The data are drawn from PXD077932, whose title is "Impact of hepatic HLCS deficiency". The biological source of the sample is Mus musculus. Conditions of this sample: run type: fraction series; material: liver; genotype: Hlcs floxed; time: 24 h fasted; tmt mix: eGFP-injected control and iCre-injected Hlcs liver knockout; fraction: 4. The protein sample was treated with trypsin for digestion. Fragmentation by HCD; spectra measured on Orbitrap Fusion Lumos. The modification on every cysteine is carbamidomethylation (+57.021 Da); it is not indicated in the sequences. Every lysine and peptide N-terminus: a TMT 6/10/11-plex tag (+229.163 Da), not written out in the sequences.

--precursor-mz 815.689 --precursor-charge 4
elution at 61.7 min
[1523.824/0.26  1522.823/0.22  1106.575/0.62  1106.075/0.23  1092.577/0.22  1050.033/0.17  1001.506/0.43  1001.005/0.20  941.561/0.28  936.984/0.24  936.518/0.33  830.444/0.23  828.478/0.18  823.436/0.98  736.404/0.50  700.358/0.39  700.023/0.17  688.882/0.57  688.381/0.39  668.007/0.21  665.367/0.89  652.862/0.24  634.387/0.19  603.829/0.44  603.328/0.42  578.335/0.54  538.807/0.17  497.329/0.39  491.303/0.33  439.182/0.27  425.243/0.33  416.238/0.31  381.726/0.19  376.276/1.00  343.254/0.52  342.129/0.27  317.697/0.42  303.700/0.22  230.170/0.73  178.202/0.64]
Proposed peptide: LPGHAGSINEVAFHPDEPIILSASSDK (high, 99%)
Mods: only the fixed ones
Molecular formula: C140[13C]8H233N35[15N]2O45
Calculated mass: 3258.7290 Da
Bond coverage: 21 of 26
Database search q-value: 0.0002
Protein's organism: Mus musculus
Observed mass: 3258.727 Da
Order not shown by the fragments: P2-G3, A5-G6, I8-N9, P15-E17
Identified fragments:
  230.170 cleaved tag
  317.697 b4^2+
  342.129 internal-PDE
  343.254 b1
  376.276 y1
  381.726 b6^2+
  416.238 b7-H2O^2+
  425.243 b7^2+
  439.182 internal-PDEP
  491.303 y2
  497.329 b3
  538.807 b9^2+
  578.335 y3
  603.328 b10^2+
  603.829 b10^2+ iso1
  634.387 b4
  652.862 b11^2+
  665.367 y4
  688.381 b12^2+
  688.882 b12^2+ iso1
  700.023 b18^3+
  700.358 b18^3+ iso1
  736.404 y5
  823.436 y6
  830.444 b14^2+
  936.518 y7
  1001.005 b17^2+
  1001.506 b17^2+ iso1
  1092.577 y18^2+
  1106.075 b19^2+
  1522.823 b13
  1523.824 b13 iso1